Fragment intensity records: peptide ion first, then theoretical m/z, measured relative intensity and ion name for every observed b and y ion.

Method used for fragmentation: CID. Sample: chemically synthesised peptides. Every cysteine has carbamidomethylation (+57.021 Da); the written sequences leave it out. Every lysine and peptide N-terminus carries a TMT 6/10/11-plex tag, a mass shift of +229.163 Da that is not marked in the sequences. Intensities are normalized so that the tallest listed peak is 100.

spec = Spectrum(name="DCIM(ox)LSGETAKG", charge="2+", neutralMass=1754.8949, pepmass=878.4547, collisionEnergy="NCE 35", mzs=[345.197, 433.297, 504.334, 505.228, 605.382, 618.312, 706.360, 734.425, 765.347, 791.446, 840.939, 878.431, 965.463, 991.562, 1138.598, 1151.527, 1252.575, 1323.612, 1411.712], intensities=[57, 43, 43, 71, 100, 100, 14, 14, 43, 100, 57, 43, 29, 71, 29, 43, 14, 14, 29], ann=["b1", "y2", "y3", "b2", "y4", "b3", "y11(2+)", "y5", "b4", "y6", "b11(2+)", "b5", "b6", "y8", "y9", "b8", "b9", "b10", "y11"])

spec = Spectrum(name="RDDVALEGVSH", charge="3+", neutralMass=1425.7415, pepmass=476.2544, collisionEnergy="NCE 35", mzs=[156.077, 193.639, 243.109, 251.153, 308.666, 321.166, 342.177, 358.200, 386.271, 393.719, 399.199, 406.219, 450.261, 501.298, 514.782, 521.246, 528.241, 543.293, 592.827, 616.325, 636.343, 641.325, 712.362, 715.394, 786.431, 811.431, 899.515, 1085.579], intensities=[14, 2, 10, 6, 62, 1, 1, 6, 2, 10, 11, 2, 15, 9, 20, 2, 5, 48, 64, 3, 100, 3, 2, 1, 1, 10, 1, 3], ann=["y1", "b1(2+)", "y2", "b2(2+)", "b3(2+)", "y6(2+)", "y3", "b4(2+)", "b1", "b5(2+)", "y4", "y8(2+)", "b6(2+)", "b2", "b7(2+)", "y10(2+)", "y5", "b8(2+)", "b9(2+)", "b3", "b10(2+)", "y6", "y7", "b4", "b5", "y8", "b6", "b8"])

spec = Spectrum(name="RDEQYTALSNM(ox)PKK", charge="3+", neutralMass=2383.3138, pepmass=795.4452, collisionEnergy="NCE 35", mzs=[501.298, 704.357, 777.875, 830.586], intensities=[50, 50, 100, 100], ann=["b2", "b10(2+)", "b11(2+)", "y3"])

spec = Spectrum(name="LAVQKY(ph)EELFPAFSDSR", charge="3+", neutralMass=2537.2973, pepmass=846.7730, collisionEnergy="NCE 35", mzs=[262.151, 343.254, 377.178, 414.291, 464.210, 499.842, 513.360, 611.278, 621.357, 641.418, 682.315, 685.878, 750.399, 779.368, 806.941, 880.475, 926.437, 929.002, 949.450, 964.520, 998.676, 1038.055, 1039.521, 1063.014, 1081.571, 1098.532, 1139.084, 1168.563, 1182.600, 1297.606, 1540.636, 1612.875, 1759.944], intensities=[30, 11, 2, 13, 4, 10, 14, 4, 6, 8, 5, 27, 59, 69, 78, 97, 21, 5, 7, 14, 2, 8, 17, 16, 5, 32, 100, 10, 7, 3, 1, 3, 6], ann=["y2", "b1", "y3", "b2", "y4", "b5(2+)", "b3", "y5", "b6(2+)", "b4", "y6", "b7(2+)", "b8(2+)", "y7", "b9(2+)", "b10(2+)", "y8", "b11(2+)", "y13(2+)", "b12(2+)", "b5", "b13(2+)", "y9", "y15(2+)", "b14(2+)", "y16(2+)", "b15(2+)", "y10", "b16(2+)", "y11", "y12", "b9", "b10"])

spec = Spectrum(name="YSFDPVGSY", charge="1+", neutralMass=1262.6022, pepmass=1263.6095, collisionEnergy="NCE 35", mzs=[393.234, 480.266, 522.256, 627.334, 742.361, 839.414, 938.482, 995.504, 1082.536], intensities=[3, 4, 1, 5, 100, 3, 13, 7, 10], ann=["b1", "b2", "y5", "b3", "b4", "b5", "b6", "b7", "b8"])

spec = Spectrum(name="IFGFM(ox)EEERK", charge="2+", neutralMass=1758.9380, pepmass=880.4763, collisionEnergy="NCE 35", mzs=[343.254, 376.276, 490.323, 532.377, 533.774, 547.344, 635.819, 661.419, 692.842, 694.413, 709.353, 790.462, 841.448, 919.505, 970.491, 1066.540, 1099.533, 1213.608, 1228.576, 1270.630, 1384.677, 1417.698], intensities=[42, 50, 31, 92, 1, 13, 2, 100, 11, 27, 24, 52, 19, 18, 23, 10, 46, 6, 57, 23, 28, 55], ann=["b1", "y1", "b2", "y2", "y6(2+)", "b3", "y8(2+)", "y3", "b9(2+)", "b4", "y9(2+)", "y4", "b5", "y5", "b6", "y6", "b7", "y7", "b8", "y8", "b9", "y9"])

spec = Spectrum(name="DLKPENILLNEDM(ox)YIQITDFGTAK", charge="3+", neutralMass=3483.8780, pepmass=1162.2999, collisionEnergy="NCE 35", mzs=[345.197, 376.276, 408.273, 447.313, 458.281, 521.321, 548.361, 578.342, 605.382, 634.884, 691.426, 747.968, 752.450, 804.990, 815.539, 816.929, 867.477, 869.511, 912.592, 927.025, 968.525, 995.985, 1000.542, 1041.635, 1052.527, 1081.609, 1109.069, 1138.616, 1202.645, 1209.668, 1259.187, 1268.761, 1309.711, 1322.752, 1335.680, 1367.225, 1381.846, 1440.759, 1469.270, 1485.815, 1494.930, 1514.309, 1519.793, 1555.312, 1570.851, 1608.973, 1632.850, 1738.015, 1747.877, 1853.042, 1876.920, 1990.963], intensities=[5, 11, 3, 9, 2, 6, 6, 9, 28, 10, 14, 18, 46, 19, 23, 8, 28, 26, 1, 33, 100, 1, 31, 9, 2, 67, 20, 23, 73, 49, 78, 14, 21, 26, 15, 49, 13, 32, 6, 10, 17, 3, 11, 20, 15, 6, 13, 5, 6, 6, 2, 4], ann=["b1", "y1", "b3(2+)", "y2", "b2", "b5(2+)", "y3", "b6(2+)", "y4", "b7(2+)", "b8(2+)", "b9(2+)", "y5", "b10(2+)", "b3", "y12(2+)", "y6", "b11(2+)", "b4", "b12(2+)", "y7", "y15(2+)", "b13(2+)", "b5", "y16(2+)", "y8", "y17(2+)", "b15(2+)", "b16(2+)", "y9", "b17(2+)", "b7", "b18(2+)", "y10", "y21(2+)", "b19(2+)", "b8", "b20(2+)", "b21(2+)", "y11", "b9", "y22(2+)", "b22(2+)", "b23(2+)", "y23(2+)", "b10", "y12", "b11", "y13", "b12", "y14", "y15"])

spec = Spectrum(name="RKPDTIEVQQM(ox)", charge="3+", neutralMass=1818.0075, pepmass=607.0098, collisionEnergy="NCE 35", mzs=[294.112, 372.268, 386.271, 422.170, 478.308, 521.239, 528.832, 585.374, 650.281, 699.429, 763.365, 827.488, 864.413], intensities=[4, 2, 1, 2, 25, 2, 3, 100, 35, 35, 60, 60, 2], ann=["y2", "b2(2+)", "b1", "y3", "b4(2+)", "y4", "b5(2+)", "b6(2+)", "y5", "b8(2+)", "y6", "b10(2+)", "y7"])

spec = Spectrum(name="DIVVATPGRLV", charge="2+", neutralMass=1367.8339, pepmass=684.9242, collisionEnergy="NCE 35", mzs=[231.170, 345.197, 406.753, 444.293, 458.281, 512.829, 541.346, 557.350, 569.843, 626.385, 642.393, 656.418, 713.430, 727.455, 812.499, 828.503, 911.567, 925.556, 982.577, 1024.651], intensities=[2, 63, 7, 2, 40, 2, 38, 61, 100, 35, 26, 56, 39, 37, 51, 51, 58, 2, 3, 44], ann=["y2", "b1", "y8(2+)", "y4", "b2", "y10(2+)", "y5", "b3", "b9(2+)", "b10(2+)", "y6", "b4", "y7", "b5", "y8", "b6", "y9", "b7", "b8", "y10"])